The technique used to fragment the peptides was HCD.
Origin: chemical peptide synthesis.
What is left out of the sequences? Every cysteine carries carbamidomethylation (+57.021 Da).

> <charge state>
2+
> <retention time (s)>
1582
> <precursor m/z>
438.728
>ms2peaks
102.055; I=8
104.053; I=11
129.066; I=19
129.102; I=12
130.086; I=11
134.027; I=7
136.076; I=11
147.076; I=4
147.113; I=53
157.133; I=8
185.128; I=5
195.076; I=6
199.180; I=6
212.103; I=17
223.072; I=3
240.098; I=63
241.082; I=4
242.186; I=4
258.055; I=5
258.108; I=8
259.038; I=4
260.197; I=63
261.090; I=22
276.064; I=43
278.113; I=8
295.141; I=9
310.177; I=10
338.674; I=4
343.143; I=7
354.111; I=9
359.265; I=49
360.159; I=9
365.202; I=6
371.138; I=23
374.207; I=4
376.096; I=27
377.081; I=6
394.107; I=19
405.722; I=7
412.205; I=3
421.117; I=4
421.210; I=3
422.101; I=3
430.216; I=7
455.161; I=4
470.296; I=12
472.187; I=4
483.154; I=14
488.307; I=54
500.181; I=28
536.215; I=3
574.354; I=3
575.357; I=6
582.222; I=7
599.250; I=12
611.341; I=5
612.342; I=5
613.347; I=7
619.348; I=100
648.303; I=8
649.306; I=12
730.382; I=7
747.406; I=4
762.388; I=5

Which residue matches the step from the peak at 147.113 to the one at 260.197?
Peak-to-peak difference 113.084; matches leucine or isoleucine (L/I), residue mass 113.084.

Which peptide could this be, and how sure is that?
EQMEVLK, probability 99%

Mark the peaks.
- y1 +K, 147.113
- y2 +L, 260.197
- y3 +V, 359.265
- y4 +E, 488.307
- y5 +M, 619.348
- y5(2+), 310.177
- y6 +Q, 747.406
- y6(2+), 374.207
- b2 +EQ, 258.108
- y1-H2O, 129.102
- y1-NH3, 130.086
- y2-H2O, 242.186
- y4-H2O, 470.296
- y6-NH3, 730.382
- y6-H2O(2+), 365.202
- b2-H2O, 240.098
- b2-NH3, 241.082
- b3-H2O, 371.138
- b4-H2O, 500.181
- b5-H2O, 599.250
- a1, 102.055
- parent-NH3(2+), 430.216
- int. ME, 261.090
- int. MEV, 360.159
- imm(M), 104.053

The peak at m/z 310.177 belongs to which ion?
The signal at m/z 310.177 corresponds to y5(2+), namely the last 5 residues (MEVLK), charge 2+.

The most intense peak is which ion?
Identity of m/z 619.348: y5 - the last 5 residues (MEVLK), charge 1+.